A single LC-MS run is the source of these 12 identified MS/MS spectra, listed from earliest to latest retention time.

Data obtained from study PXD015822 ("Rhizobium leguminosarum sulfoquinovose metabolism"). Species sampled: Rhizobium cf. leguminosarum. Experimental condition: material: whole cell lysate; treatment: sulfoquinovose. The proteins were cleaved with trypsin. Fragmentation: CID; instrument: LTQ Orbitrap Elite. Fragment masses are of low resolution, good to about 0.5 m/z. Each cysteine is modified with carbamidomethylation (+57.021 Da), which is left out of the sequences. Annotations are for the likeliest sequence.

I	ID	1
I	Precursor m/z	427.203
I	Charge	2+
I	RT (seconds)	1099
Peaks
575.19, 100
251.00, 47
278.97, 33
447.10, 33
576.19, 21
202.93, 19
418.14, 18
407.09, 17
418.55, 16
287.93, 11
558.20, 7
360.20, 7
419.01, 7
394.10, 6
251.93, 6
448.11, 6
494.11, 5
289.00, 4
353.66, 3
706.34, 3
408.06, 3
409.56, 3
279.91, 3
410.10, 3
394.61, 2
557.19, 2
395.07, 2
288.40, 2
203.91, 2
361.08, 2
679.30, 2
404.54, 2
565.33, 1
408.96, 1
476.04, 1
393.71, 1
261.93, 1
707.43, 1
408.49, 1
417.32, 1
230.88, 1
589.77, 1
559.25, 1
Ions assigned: {"360.20": "y3", "447.10": "y4", "575.19": "y5", "287.93": "y5^2", "706.34": "y6", "353.66": "y6^2", "278.97": "b2", "407.09": "b3", "494.11": "b4", "557.19": "y5-H2O", "558.20": "y5-NH3", "251.00": "a2", "418.14": "precursor-H2O^2", "361.08": "y3 iso1", "408.06": "b3 iso1", "448.11": "y4 iso1", "559.25": "y5-NH3 iso1", "576.19": "y5 iso1", "707.43": "y6 iso1"}
Assignment: FMQSANR (confidence 0.99)
Bond coverage: 4 of 6 | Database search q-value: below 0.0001 | Order taken from the database: A5-R7

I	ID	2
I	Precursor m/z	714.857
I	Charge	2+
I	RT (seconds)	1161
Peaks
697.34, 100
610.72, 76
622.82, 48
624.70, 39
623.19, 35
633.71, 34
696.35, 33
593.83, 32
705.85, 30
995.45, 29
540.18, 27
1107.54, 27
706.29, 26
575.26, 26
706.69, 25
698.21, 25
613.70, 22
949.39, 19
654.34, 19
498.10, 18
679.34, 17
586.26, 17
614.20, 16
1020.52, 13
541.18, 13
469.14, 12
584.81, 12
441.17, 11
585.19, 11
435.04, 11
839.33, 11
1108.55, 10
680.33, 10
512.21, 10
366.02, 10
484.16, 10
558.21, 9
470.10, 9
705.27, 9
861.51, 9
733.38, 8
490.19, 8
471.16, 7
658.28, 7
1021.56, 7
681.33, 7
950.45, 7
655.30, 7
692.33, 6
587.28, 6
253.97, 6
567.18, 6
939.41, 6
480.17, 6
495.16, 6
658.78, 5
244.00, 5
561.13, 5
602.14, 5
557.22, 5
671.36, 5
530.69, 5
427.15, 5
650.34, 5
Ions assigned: {"490.19": "y4", "733.38": "y6", "949.39": "y8", "1020.52": "y9", "1107.54": "y10", "622.82": "y11^2", "658.28": "y12^2", "480.17": "b5", "567.18": "b6", "696.35": "b7", "939.41": "b9", "705.85": "precursor-H2O^2", "950.45": "y8 iso1", "1021.56": "y9 iso1", "1108.55": "y10 iso1"}
Assignment: IAHSASEQDTTLR (confidence 0.99)
Bond coverage: 8 of 12 | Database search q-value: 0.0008 | Order taken from the database: Q8-D9, T10-R13

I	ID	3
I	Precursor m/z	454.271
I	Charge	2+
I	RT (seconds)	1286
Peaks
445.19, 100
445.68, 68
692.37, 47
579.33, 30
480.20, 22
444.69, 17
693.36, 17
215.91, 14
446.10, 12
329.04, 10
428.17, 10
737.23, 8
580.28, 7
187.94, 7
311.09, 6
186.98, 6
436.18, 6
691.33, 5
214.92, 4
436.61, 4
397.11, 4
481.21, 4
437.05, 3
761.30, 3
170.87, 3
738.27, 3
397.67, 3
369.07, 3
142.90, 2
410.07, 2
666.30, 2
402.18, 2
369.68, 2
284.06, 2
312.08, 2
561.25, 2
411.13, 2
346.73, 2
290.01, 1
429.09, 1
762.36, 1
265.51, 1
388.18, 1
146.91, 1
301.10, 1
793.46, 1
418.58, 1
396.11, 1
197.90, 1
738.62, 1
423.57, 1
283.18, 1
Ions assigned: {"480.20": "y4", "579.33": "y5", "692.37": "y6", "397.11": "y7^2", "215.91": "b2", "329.04": "b3", "428.17": "b4", "761.30": "b7", "311.09": "b3-H2O", "410.07": "b4-H2O", "187.94": "a2", "445.19": "precursor-H2O^2", "429.09": "b4 iso1", "481.21": "y4 iso1", "580.28": "y5 iso1", "693.36": "y6 iso1", "762.36": "b7 iso1"}
Assignment: NTIVPVHK (confidence 0.99)
Bond coverage: 5 of 7 | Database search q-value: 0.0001 | Order taken from the database: P5-H7

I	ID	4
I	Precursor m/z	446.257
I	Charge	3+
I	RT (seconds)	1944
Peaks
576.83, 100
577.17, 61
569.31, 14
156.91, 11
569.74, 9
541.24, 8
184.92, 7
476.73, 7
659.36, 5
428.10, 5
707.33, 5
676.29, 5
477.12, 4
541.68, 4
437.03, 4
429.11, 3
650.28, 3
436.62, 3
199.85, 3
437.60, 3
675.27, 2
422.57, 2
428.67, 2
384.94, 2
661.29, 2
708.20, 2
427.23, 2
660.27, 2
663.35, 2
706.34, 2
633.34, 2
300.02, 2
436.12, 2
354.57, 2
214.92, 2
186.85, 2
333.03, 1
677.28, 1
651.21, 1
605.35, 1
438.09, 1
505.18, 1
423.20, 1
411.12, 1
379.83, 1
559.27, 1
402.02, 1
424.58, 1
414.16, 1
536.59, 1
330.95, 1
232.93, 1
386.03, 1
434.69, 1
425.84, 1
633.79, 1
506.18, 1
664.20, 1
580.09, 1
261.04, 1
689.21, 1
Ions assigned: {"476.73": "y9^2", "576.83": "y11^2", "184.92": "b2", "428.10": "y4-H2O", "156.91": "a2", "541.24": "b6 or y10^2"}
Assignment: AIAEGVRPPLADK (confidence 0.85)
Bond coverage: 2 of 12 | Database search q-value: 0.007 | Order taken from the database: A1-I2, A3-E4, G5-K13

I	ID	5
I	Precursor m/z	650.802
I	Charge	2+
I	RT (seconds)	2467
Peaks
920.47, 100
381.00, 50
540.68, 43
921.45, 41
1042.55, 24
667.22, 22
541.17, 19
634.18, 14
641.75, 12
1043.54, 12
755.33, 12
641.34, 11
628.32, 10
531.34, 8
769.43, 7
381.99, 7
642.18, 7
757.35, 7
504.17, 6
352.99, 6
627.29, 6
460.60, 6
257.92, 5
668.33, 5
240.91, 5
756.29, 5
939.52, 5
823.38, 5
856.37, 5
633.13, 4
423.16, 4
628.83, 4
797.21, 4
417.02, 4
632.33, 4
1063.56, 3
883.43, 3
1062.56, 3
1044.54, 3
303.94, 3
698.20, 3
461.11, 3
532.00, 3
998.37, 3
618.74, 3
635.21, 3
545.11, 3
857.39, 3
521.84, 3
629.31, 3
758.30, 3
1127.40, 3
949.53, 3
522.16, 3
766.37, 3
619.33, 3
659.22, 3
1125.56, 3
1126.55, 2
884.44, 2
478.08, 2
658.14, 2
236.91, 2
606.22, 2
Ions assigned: {"504.17": "y4", "667.22": "y5", "766.37": "y6", "823.38": "y7", "920.47": "y8", "540.68": "y9^2", "381.00": "b3", "478.08": "b4", "634.18": "b6", "797.21": "b7", "352.99": "a3", "606.22": "a6", "641.75": "precursor-H2O^2", "381.99": "b3 iso1", "635.21": "b6 iso1", "668.33": "y5 iso1", "921.45": "y8 iso1"}
Assignment: YGCPGVYSIER (confidence 0.99)
Bond coverage: 6 of 10 | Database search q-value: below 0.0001 | Order taken from the database: Y1-G2, S8-R11

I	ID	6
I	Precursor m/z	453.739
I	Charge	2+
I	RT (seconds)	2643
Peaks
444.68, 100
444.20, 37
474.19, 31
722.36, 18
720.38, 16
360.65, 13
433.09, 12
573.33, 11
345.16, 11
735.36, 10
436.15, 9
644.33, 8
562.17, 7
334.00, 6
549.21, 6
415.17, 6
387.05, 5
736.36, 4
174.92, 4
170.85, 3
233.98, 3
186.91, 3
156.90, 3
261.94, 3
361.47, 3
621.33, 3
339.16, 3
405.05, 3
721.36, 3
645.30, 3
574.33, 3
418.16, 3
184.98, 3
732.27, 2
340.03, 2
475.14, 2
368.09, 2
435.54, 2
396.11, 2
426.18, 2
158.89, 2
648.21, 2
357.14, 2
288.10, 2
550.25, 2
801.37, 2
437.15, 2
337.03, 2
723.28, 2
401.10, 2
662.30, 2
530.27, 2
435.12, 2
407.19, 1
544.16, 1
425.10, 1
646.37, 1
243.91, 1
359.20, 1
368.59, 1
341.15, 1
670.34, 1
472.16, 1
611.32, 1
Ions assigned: {"174.92": "y1", "345.16": "y3", "474.19": "y4", "573.33": "y5", "720.38": "y6", "360.65": "y6^2", "418.16": "y7^2", "186.91": "b2", "334.00": "b3", "433.09": "b4", "562.17": "b5", "732.27": "b7", "415.17": "b4-H2O", "444.68": "precursor-H2O^2", "475.14": "y4 iso1", "574.33": "y5 iso1", "721.36": "y6 iso1"}
Assignment: ADFVEGLR (confidence 0.99)
Bond coverage: 6 of 7 | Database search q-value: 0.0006 | Order taken from the database: G6-L7

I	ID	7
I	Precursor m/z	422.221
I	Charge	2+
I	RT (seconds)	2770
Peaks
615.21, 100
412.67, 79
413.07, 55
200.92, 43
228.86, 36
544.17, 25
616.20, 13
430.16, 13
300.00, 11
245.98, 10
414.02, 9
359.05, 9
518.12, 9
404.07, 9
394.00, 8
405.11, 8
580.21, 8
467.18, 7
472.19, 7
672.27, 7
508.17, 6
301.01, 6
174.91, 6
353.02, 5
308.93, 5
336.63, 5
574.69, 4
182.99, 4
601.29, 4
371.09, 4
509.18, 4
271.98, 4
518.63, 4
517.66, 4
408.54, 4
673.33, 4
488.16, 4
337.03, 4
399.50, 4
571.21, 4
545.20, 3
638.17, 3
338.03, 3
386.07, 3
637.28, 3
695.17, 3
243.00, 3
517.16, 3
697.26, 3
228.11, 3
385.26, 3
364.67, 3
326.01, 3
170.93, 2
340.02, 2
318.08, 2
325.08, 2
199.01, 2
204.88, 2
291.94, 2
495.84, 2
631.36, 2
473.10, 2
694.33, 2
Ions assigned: {"430.16": "y3", "544.17": "y4", "615.21": "y5", "228.86": "b2", "300.00": "b3", "697.26": "b6", "200.92": "a2", "413.07": "precursor-H2O^2", "545.20": "y4 iso1", "616.20": "y5 iso1"}
Assignment: DLANPWK (confidence 0.90)
Bond coverage: 4 of 6 | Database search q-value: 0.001 | Order taken from the database: D1-L2, P5-W6

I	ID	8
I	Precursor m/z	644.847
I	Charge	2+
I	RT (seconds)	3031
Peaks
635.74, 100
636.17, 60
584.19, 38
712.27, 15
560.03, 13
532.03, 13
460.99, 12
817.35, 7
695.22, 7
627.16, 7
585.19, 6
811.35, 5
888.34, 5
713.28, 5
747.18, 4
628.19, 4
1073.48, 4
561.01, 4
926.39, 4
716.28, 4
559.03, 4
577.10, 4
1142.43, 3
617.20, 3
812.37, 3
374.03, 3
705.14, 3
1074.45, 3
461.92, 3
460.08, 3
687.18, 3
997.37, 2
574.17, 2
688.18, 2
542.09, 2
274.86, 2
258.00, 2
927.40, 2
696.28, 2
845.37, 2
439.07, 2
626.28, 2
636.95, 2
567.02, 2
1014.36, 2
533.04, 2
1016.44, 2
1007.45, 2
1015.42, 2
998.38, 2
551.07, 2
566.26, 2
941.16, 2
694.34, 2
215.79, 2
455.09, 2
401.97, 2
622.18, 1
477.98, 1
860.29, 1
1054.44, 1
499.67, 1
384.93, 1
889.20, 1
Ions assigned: {"374.03": "y3", "584.19": "y5", "712.27": "y6", "811.35": "y7", "926.39": "y8", "1073.48": "y9", "577.10": "b5", "705.14": "b6", "1014.36": "b9", "1142.43": "b10", "258.00": "y2-NH3", "695.22": "y6-NH3", "460.08": "b4-H2O", "460.99": "b4-NH3", "559.03": "b5-H2O", "560.03": "b5-NH3", "687.18": "b6-H2O", "997.37": "b9-NH3", "635.74": "precursor-H2O^2", "461.92": "b4-NH3 iso1", "561.01": "b5-NH3 iso1", "585.19": "y5 iso1", "696.28": "y6-NH3 iso1", "713.28": "y6 iso1", "812.37": "y7 iso1", "927.40": "y8 iso1", "998.38": "b9-NH3 iso1", "1074.45": "y9 iso1"}
Assignment: QSFDVQPLVQK (confidence 0.99)
Bond coverage: 8 of 10 | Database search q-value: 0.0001 | Order taken from the database: Q1-S2, P7-L8

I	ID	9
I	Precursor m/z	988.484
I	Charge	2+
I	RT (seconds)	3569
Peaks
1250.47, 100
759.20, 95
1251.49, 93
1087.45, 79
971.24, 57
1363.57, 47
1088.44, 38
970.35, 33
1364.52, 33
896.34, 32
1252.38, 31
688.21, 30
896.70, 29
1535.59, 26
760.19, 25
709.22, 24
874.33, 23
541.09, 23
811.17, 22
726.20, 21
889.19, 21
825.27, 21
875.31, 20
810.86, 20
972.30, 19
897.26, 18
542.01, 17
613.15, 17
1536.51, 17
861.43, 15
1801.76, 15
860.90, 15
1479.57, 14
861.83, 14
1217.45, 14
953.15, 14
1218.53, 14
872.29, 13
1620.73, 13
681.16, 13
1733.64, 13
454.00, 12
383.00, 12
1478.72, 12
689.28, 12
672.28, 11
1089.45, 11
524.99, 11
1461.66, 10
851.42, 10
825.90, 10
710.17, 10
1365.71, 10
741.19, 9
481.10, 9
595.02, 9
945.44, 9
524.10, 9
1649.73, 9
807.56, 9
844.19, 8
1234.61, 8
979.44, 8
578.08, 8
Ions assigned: {"383.00": "y3", "454.00": "y4", "541.09": "y5", "688.21": "y6", "759.20": "y7", "874.33": "y8", "1087.45": "y10", "1250.47": "y11", "1363.57": "y12", "1478.72": "y13", "1535.59": "y14", "1649.73": "y15", "825.27": "y15^2", "860.90": "y16^2", "896.34": "y17^2", "613.15": "b7", "726.20": "b8", "889.19": "b9", "1217.45": "b12", "1801.76": "b18", "524.10": "y5-NH3", "741.19": "y7-H2O", "481.10": "b6-NH3", "709.22": "b8-NH3", "872.29": "b9-NH3", "970.35": "b10-H2O", "979.44": "precursor-H2O^2", "689.28": "y6 iso1", "710.17": "b8-NH3 iso1", "760.19": "y7 iso1", "1088.44": "y10 iso1", "1218.53": "b12 iso1", "1251.49": "y11 iso1", "1364.52": "y12 iso1", "1536.51": "y14 iso1"}
Assignment: ALAANGDIYVNDAFSAAHR (confidence 0.99)
Bond coverage: 15 of 18 | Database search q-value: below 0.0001 | Order taken from the database: A1-L2, V10-N11, A17-H18

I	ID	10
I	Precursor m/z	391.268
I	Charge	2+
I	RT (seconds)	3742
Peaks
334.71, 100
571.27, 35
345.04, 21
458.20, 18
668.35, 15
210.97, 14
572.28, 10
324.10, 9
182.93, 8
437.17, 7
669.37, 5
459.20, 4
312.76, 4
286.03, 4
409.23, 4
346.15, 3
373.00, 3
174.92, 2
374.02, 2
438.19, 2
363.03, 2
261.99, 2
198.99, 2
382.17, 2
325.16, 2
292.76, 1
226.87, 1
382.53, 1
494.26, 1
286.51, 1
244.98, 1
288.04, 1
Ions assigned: {"174.92": "y1", "288.04": "y2", "345.04": "y3", "458.20": "y4", "571.27": "y5", "286.03": "y5^2", "668.35": "y6", "334.71": "y6^2", "210.97": "b2", "324.10": "b3", "437.17": "b4", "494.26": "b5", "182.93": "a2", "409.23": "a4", "438.19": "b4 iso1", "459.20": "y4 iso1", "572.28": "y5 iso1", "669.37": "y6 iso1"}
Assignment: LPLIGLR (confidence 0.99)
Bond coverage: 6 of 6 | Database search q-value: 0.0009 | Order taken from the database: none

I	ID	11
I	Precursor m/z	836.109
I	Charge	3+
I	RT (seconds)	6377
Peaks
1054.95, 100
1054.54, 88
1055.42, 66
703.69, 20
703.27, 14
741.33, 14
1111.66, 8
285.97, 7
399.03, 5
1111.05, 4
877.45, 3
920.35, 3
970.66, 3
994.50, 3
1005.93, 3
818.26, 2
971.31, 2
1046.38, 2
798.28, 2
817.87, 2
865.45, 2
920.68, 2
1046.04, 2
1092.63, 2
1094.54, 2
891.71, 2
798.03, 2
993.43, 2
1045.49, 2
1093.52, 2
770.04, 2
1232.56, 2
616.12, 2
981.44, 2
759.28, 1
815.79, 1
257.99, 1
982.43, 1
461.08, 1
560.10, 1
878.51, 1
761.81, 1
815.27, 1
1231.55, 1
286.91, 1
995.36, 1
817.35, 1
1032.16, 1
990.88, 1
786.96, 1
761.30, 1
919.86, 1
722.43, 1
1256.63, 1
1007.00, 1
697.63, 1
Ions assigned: {"877.45": "y7", "818.26": "y13^2", "970.66": "y16^2", "1005.93": "y17^2", "1054.95": "y18^2", "703.69": "y18^3", "1111.05": "y19^2", "741.33": "y19^3", "285.97": "b3", "399.03": "b4", "920.68": "b17^2", "878.51": "y7 iso1"}
Assignment: DGLLPATGFLHQEHIPLEMFLK (confidence 0.99)
Bond coverage: 7 of 21 | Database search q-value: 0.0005 | Order taken from the database: D1-L3, T7-F9, L10-I15, P16-L17, E18-K22

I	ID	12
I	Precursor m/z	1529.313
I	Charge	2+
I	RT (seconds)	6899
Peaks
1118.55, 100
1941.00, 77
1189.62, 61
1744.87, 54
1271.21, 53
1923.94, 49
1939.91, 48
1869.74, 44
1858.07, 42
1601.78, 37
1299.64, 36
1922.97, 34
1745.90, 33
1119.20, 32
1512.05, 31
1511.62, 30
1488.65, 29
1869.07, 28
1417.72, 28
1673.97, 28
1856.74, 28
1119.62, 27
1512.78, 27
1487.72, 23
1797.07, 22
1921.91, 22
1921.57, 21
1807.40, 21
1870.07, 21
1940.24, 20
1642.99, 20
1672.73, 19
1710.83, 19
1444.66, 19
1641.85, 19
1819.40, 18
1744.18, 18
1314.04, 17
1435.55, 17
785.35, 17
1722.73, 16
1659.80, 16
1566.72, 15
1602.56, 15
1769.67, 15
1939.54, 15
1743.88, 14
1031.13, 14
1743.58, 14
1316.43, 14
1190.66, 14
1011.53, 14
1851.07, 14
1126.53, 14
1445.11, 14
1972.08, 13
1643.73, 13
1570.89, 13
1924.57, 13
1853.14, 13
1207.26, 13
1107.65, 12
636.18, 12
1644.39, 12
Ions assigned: {"1118.55": "y12", "1189.62": "y13", "1487.72": "y16", "1601.78": "y17", "1672.73": "y18", "1743.88": "y19", "1570.89": "b16", "1641.85": "b17", "1869.07": "b19", "1939.91": "b20", "1921.91": "b20-H2O", "1922.97": "b20-NH3", "1190.66": "y13 iso1", "1642.99": "b17 iso1", "1923.94": "b20-NH3 iso1"}
Assignment: GIFVTPSDSLAILAANANLAPGYSGGLAGIAR (confidence 0.90)
Bond coverage: 7 of 31 | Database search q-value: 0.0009 | Order taken from the database: G1-L13, N18-L19, P21-R32